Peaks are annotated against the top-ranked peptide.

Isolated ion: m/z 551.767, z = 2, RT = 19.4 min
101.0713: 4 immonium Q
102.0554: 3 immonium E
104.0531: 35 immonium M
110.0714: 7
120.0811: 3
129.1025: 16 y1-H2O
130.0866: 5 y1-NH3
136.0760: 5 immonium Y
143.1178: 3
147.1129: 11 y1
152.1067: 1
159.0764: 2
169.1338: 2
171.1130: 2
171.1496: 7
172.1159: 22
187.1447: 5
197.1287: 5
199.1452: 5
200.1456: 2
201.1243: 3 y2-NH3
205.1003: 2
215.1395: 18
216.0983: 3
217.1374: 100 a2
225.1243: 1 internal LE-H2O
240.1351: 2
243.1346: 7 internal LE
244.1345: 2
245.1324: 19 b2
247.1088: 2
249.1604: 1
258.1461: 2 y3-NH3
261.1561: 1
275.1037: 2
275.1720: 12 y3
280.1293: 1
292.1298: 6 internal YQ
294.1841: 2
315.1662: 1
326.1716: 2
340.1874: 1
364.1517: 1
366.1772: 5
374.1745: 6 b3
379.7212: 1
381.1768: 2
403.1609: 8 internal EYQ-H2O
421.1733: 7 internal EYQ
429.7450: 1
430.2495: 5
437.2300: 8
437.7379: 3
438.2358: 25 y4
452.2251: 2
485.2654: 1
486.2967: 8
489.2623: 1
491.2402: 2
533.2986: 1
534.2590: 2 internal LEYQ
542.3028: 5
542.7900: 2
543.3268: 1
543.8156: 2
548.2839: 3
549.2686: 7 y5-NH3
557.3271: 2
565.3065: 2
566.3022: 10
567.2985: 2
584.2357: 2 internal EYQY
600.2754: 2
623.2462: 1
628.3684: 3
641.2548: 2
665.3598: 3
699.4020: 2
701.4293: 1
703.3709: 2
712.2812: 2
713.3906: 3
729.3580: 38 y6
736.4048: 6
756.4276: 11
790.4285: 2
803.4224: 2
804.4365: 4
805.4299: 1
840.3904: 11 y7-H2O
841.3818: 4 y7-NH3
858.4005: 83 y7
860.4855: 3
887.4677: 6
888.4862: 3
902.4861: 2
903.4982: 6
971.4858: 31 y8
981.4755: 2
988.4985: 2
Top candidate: MLEYQYGAK, probability 0.99
Modified residues: none
Theoretical neutral mass: 1101.5165 Da
Matched intensity: 65%
Bonds covered: 6 of 8
Source protein: tRNA-guanine(15) transglycosylase (tgtA, Q6LZL5)
Location: 506-514
Species: Methanococcus maripaludis
Order not shown by the fragments: Y4-Q5, G7-A8
Another precursor seems to contribute: LTMGAAAPIEK/2 at m/z 551.30, with 215.1395 b2; 486.2967 y4; 557.3271 y5; 628.3684 y6; 699.4020 y7; 756.4276 y8; 887.4677 y9

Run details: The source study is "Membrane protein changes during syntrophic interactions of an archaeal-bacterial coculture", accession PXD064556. The study's record names Nitratidesulfovibrio vulgaris str. Hildenborough and Methanococcus maripaludis S2. The sample was digested using trypsin. Instrument and fragmentation method: Orbitrap Exploris 480, HCD.